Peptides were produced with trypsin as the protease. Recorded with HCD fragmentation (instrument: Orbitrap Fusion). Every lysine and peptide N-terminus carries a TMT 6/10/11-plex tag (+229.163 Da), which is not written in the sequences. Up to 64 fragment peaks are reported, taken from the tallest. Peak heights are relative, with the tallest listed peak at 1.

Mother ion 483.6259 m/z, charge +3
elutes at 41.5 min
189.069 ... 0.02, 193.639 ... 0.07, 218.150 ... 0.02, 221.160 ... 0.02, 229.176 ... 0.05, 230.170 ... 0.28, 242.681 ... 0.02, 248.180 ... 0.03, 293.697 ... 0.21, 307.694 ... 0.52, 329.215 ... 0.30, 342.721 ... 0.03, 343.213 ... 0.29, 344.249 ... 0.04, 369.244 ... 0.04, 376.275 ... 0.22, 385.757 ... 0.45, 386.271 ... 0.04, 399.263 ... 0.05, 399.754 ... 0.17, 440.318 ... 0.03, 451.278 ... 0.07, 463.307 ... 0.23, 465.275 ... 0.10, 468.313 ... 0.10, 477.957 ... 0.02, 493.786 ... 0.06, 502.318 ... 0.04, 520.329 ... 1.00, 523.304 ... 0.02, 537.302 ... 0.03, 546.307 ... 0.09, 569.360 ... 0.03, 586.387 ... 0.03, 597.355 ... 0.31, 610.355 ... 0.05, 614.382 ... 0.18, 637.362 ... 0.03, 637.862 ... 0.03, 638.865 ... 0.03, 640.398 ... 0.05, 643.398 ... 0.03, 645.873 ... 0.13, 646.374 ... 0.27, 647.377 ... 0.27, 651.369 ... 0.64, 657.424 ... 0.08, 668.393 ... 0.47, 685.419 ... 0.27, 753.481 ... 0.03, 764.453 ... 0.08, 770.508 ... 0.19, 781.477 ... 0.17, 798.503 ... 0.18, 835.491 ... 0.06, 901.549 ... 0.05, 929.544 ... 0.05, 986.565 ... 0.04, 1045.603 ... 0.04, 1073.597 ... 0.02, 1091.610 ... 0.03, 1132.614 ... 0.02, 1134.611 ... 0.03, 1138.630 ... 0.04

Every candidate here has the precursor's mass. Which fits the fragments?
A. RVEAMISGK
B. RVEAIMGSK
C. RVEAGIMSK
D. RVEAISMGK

The answer is RVEAIMGSK, option B.

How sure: 99%
Annotation:
- y(1), 376.275
- y(2), 463.307
- y(3), 520.329
- y(4), 651.369
- y(5), 764.453
- y(6), 835.491
- b(1), 386.271
- b(1)²⁺, 193.639
- b(3), 614.382
- b(3)²⁺, 307.694
- b(4), 685.419
- b(4)²⁺, 343.213
- b(5), 798.503
- b(5)²⁺, 399.754
- b(6), 929.544
- b(6)²⁺, 465.275
- b(7), 986.565
- b(7)²⁺, 493.786
- b(8), 1073.597
- b(8)²⁺, 537.302
- y(3)-H2O, 502.318
- y(8)-H2O²⁺, 523.304
- b(2)-NH3, 468.313
- b(3)-NH3, 597.355
- b(4)-NH3, 668.393
- b(5)-NH3, 781.477
- a(3), 586.387
- a(4), 657.424
- a(5), 770.508
- a(6), 901.549
- a(8), 1045.603
- MG internal, 189.069
- tag ion, 230.170